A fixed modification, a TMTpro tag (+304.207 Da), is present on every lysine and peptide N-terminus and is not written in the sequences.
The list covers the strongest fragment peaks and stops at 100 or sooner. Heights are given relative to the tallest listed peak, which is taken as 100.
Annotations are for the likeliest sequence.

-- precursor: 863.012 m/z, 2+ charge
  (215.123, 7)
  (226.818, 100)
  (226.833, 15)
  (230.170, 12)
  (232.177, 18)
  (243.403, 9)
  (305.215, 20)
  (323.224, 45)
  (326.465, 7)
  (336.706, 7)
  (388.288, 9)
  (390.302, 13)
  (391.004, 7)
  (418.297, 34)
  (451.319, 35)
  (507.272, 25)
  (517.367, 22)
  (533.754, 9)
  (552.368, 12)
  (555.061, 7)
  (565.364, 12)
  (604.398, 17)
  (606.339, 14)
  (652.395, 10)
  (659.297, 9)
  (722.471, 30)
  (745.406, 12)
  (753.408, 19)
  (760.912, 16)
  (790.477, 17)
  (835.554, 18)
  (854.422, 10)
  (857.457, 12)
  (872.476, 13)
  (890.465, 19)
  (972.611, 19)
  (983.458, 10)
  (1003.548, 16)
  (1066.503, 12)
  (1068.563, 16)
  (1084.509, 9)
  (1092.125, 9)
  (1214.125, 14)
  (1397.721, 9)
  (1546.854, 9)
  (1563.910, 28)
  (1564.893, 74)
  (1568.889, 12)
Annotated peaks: intact tag at 305.215, y1 at 451.319, b2 at 507.272, y2 at 552.368, b3 at 606.339, y4 at 722.471, b4 at 753.408, y5 at 835.554, b5 at 890.465, y6 at 972.611, b6 at 1003.548
Top candidate: SDVFHLGLTK - confident
Modified residues: only the fixed ones; Chemical formula: C67[13C]14H131N15[15N]4O21; Matched intensity: 26%; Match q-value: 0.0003

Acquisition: Digestion was done with trypsin. Measured on Orbitrap Fusion Lumos.